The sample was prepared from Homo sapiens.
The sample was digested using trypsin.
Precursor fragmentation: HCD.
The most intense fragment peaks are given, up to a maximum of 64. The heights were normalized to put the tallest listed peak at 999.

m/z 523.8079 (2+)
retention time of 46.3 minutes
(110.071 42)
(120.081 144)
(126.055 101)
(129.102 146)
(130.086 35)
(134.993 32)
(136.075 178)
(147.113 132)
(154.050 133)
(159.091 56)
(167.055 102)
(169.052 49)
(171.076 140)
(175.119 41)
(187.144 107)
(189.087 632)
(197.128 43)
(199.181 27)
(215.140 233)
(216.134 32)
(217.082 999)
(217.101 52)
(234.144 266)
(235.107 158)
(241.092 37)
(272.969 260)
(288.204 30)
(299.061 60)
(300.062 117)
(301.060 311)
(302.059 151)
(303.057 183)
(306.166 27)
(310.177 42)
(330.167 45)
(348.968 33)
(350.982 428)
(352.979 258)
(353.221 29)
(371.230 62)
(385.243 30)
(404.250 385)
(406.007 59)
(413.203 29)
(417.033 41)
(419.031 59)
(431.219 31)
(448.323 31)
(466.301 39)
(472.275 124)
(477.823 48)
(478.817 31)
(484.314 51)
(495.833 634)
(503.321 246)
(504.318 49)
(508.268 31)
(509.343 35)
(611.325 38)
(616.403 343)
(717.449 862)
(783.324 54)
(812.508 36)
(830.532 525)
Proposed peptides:
1. SEITLVGISK [very strong]
Chemical formula: C46H83N11O16
Precursor mass error: -0.6 ppm
Share of listed intensity explained: 53%
Cleavages seen: 7 of 9
Protein: Putative RNA polymerase II subunit B1 CTD phosphatase RPAP2 (RPAP2, Q8IXW5)
Location: 322-331
Organism: Homo sapiens
Labelled peaks:
129.10 → y1-H2O
130.09 → y1-NH3
147.11 → y1
187.14 → internal IT-CO
189.09 → a2
197.13 → internal IT-H2O
215.14 → internal IT
216.13 → y2-H2O
217.08 → b2
234.14 → y2
330.17 → b3
371.23 → internal TLVG
404.25 → y4
413.20 → b4-H2O
431.22 → b4
503.32 → y5
616.40 → y6
717.45 → y7
830.53 → y8